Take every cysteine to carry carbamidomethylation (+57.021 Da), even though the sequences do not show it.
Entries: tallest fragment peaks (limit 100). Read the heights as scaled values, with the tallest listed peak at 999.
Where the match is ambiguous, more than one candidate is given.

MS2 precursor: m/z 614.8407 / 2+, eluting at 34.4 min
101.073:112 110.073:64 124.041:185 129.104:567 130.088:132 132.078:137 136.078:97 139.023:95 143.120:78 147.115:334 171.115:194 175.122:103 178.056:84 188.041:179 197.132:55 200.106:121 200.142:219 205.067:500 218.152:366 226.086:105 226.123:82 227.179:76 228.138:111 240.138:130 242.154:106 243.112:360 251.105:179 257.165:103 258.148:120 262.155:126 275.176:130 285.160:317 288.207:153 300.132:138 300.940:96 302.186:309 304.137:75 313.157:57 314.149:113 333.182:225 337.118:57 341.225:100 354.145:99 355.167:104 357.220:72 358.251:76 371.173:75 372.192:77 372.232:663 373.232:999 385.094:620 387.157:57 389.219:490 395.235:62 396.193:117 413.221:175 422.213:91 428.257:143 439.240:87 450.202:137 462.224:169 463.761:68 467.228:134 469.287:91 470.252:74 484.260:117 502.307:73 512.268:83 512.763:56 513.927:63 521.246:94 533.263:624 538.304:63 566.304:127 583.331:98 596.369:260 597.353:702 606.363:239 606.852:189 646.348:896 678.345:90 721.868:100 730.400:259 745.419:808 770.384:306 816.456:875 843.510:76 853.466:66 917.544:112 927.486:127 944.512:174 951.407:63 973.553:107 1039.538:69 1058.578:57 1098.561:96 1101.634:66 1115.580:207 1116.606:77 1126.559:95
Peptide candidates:
#1 LGNQAVIAEDAK (99%)
Mods: none
Formula: C52H89N15O19
Intensity explained: 41%
Bonds covered: 11 of 11
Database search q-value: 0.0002
Species: Carnobacterium maltaromaticum
Observed mass: 1227.667 Da
Order not shown by the fragments: none
Ions assigned: {"646.348": "y6", "816.456": "y8", "745.419": "y7", "533.263": "y5", "129.104": "y1-H2O", "218.152": "y2", "147.115": "y1", "285.160": "b3", "333.182": "y3", "200.142": "y2-H2O", "1115.580": "y11", "171.115": "b2", "413.221": "b4", "944.512": "y9", "462.224": "y4", "300.132": "GNQ internal", "467.228": "b5-NH3", "130.088": "y1-NH3", "566.304": "b6-NH3", "927.486": "y9-NH3", "484.260": "b5", "396.193": "b4-NH3", "314.149": "NQA internal", "101.073": "imm(Q)", "257.165": "a3", "583.331": "b6", "1098.561": "y11-NH3", "143.120": "a2", "371.173": "GNQA internal", "463.761": "y9-H2O^2+", "387.157": "AEDA internal"}

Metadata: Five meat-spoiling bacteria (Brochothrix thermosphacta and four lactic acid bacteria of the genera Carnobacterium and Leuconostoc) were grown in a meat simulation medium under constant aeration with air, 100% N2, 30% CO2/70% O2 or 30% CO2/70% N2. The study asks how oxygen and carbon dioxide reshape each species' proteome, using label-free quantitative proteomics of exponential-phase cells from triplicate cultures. Sample conditions: material: bacterial cells; medium: meat simulation medium; time: exponential growth phase. Protein digestion was performed with trypsin. The spectra come from Q Exactive HF-X, and fragmentation was by HCD.